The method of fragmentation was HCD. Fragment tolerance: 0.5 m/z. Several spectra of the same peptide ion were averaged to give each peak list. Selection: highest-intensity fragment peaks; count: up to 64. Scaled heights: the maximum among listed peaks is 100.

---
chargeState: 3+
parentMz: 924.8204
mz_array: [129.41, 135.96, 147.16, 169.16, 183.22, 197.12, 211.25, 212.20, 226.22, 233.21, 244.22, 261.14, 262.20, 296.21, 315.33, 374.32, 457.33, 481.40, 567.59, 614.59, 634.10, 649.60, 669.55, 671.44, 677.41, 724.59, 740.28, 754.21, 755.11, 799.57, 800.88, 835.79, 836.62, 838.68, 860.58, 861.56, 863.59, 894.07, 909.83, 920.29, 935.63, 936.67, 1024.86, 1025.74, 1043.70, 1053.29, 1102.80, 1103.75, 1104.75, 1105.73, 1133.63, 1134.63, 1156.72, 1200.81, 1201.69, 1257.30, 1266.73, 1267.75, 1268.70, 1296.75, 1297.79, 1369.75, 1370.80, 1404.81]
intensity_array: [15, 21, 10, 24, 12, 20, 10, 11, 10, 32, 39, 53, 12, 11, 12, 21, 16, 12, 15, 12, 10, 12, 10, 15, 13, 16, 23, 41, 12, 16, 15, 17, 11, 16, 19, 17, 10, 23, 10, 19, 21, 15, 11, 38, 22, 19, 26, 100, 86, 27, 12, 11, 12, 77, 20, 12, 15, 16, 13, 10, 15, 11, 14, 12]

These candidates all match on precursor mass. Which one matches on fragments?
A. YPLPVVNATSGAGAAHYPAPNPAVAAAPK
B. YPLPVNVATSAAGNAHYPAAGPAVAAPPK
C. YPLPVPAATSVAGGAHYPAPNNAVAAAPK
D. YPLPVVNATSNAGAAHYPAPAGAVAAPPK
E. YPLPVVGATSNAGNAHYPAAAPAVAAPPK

The answer is A, YPLPVVNATSGAGAAHYPAPNPAVAAAPK. Matched b and y fragment ions: 18 for A, 6 for B, 8 for C, 8 for D and 6 for E.

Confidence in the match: 99%
Assigned peaks:
- y1, 147.16
- y2, 244.22
- y3, 315.33
- y5, 457.33
- y8, 724.59
- y9, 838.68
- y10, 935.63
- y12, 1103.75
- y13, 1266.73
- y13(2+), 634.10
- y20(2+), 909.83
- b2, 261.14
- b3, 374.32
- b6, 669.55
- b15, 1369.75
- b16(2+), 754.21
- b17(2+), 835.79
- y2-18, 226.22
- y23-18(2+), 1043.70
- a2, 233.21
- y10 isotope, 936.67
- y12 isotope, 1104.75